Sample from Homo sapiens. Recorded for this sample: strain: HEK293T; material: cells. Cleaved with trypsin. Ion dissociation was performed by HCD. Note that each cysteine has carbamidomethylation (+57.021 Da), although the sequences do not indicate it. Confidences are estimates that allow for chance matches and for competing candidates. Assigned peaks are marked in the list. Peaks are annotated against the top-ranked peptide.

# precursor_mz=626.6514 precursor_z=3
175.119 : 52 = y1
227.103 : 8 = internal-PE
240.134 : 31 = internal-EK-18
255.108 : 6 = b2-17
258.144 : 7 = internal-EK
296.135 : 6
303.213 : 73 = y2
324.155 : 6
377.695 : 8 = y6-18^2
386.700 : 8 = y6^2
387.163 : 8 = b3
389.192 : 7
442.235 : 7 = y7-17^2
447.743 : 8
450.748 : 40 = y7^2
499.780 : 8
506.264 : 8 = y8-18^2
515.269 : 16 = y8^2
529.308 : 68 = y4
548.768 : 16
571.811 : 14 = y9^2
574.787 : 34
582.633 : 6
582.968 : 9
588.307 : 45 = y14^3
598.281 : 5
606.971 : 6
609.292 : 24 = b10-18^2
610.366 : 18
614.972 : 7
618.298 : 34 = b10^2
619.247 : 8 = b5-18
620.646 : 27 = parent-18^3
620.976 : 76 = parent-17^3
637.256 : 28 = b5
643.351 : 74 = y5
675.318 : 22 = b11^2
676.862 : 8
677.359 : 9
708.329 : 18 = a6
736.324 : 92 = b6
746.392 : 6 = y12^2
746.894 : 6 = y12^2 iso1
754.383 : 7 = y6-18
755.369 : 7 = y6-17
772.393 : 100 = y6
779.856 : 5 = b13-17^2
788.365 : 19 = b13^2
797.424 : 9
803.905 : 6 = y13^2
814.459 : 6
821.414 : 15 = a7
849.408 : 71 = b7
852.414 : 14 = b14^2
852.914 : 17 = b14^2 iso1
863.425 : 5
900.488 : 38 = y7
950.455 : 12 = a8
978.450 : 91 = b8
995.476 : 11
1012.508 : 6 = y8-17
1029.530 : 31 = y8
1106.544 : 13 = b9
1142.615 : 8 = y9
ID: DRDYSVLEKENPEKR
Conf.: 0.99
PTMs: none
Monoisotopic mass: 1876.9279 Da
Precursor mass error: +2.4 ppm
Intensity explained: 87%
Bonds covered: 12 of 14
Source protein: E3 ubiquitin-protein ligase RBBP6 (RBBP6, Q7Z6E9)
Organism: Homo sapiens
Order taken from the database: Y4-S5, P12-E13